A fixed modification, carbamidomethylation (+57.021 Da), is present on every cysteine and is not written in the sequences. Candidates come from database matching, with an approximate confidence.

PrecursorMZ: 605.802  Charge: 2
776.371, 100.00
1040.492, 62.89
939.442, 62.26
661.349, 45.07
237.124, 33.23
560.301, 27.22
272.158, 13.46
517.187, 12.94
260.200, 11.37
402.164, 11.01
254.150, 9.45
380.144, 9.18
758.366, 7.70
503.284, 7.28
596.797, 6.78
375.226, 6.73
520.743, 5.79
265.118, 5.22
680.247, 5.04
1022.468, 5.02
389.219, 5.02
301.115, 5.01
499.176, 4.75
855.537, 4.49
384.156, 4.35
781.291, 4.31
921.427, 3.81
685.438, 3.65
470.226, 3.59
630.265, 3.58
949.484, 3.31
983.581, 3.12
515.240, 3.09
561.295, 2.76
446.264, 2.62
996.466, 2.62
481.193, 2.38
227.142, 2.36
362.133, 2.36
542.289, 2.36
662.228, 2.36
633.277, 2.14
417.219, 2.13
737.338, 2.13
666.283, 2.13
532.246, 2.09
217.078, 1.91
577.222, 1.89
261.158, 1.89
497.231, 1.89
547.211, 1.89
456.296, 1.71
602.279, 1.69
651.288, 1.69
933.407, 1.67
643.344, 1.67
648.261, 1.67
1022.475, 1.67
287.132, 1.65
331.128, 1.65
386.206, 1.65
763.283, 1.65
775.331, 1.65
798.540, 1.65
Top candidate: GITYDTGGADIK
Confidence: near certain
Intensity explained: 80%; Backbone bonds with an ion: 9 of 11; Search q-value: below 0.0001; Order taken from the database: G1-I2, I11-K12
Fragment ions: 260.20 [y2]; 375.23 [y3]; 446.26 [y4]; 503.28 [y5]; 560.30 [y6]; 661.35 [y7]; 776.37 [y8]; 939.44 [y9]; 470.23 [y9++]; 1040.49 [y10]; 520.74 [y10++]; 272.16 [b3]; 651.29 [b6]; 542.29 [y6-H2O]; 643.34 [y7-H2O]; 758.37 [y8-H2O]; 921.43 [y9-H2O]; 1022.48 [y10-H2O]; 254.15 [b3-H2O]; 417.22 [b4-H2O]; 532.25 [b5-H2O]; 633.28 [b6-H2O]; 933.41 [b10-H2O]; 596.80 [precursor-H2O++]; 237.12 [int TY-CO]; 265.12 [int TY]; 301.12 [int GGAD]; 331.13 [int DTGG]; 362.13 [int TYD-H2O]; 380.14 [int TYD]; 481.19 [int TYDT]

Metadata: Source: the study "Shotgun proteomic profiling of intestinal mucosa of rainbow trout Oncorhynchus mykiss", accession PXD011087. The specimen is from Oncorhynchus mykiss. Recorded for this sample: material: posterior intestinal mucosa; treatment: Yersinia ruckeri biotype 2 (A7959-11) bath exposure; time: 3 days post exposure; extract: FASP tryptic digest. Cleavage enzyme: trypsin. The mass spectrometer was TripleTOF 5600.